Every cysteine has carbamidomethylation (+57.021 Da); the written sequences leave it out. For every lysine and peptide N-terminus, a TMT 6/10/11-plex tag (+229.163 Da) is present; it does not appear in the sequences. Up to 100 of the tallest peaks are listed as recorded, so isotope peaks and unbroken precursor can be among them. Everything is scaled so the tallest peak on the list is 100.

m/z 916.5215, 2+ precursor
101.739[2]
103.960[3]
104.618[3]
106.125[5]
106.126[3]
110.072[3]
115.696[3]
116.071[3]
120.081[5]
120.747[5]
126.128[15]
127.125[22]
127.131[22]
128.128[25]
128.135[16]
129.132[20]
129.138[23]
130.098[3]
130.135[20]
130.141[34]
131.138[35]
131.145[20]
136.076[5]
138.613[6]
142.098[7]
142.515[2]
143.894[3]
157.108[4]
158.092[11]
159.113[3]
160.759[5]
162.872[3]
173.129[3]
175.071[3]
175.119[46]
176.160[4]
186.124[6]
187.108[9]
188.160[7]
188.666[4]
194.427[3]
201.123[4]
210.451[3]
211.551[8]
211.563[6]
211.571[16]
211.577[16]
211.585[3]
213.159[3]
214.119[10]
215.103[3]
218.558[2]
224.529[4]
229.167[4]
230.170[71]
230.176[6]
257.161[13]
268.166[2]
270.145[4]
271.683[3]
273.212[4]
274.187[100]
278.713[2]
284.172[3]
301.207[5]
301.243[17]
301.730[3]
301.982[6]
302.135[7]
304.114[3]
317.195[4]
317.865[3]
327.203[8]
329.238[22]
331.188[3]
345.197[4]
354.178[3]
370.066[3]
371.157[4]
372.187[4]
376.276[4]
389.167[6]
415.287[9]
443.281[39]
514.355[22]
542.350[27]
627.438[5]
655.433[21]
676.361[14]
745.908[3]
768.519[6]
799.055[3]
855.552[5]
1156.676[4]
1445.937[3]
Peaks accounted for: 175.12 y1; 274.19 y2; 676.36 y6; 329.24 b1; 443.28 b2; 542.35 b3; 655.43 b4; 768.52 b5; 855.55 b6; 1156.68 b9; 157.11 y1-18; 158.09 y1-17; 257.16 y2-17; 372.19 y3-17; 301.24 a1; 415.29 a2; 514.36 a3; 627.44 a4; 159.11 int SV-28; 173.13 int IS-28; 175.07 int SS; 186.12 int NV-28; 187.11 int SV; 201.12 int IS; 213.16 int VL; 214.12 int NV; 215.10 int VD; 302.14 int SVD; 304.11 int TSD; 327.20 int NVL; 389.17 int SSVD; 230.17 intact tag; 126.13 reporter ion; 127.13 reporter ion; 127.13 reporter ion; 128.13 reporter ion; 128.14 reporter ion; 129.13 reporter ion; 129.14 reporter ion; 130.14 reporter ion; 130.14 reporter ion; 131.14 reporter ion; 131.15 reporter ion
Proposed peptides:
- VNVLISSVDVTSDVR 0.99
Theoretical neutral mass: 1831.0254 Da
Share of listed intensity explained: 77%
Bonds covered: 9 of 14
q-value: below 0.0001
Protein match: Protein suppressor of underreplication (SuUR, Q9VTE2)
Organism: Drosophila melanogaster
Precursor neutral mass: 1831.028 Da
Residues whose order the peaks leave open: S7-D9, V10-D13

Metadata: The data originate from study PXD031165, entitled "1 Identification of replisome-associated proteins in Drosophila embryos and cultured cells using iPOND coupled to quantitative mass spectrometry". Taxon: Drosophila melanogaster. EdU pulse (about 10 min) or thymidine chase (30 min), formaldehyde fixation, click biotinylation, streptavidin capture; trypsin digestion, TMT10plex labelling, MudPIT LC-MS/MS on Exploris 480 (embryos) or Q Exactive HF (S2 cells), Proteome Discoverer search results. Proteins were proteolysed with trypsin. Ion dissociation was performed by HCD.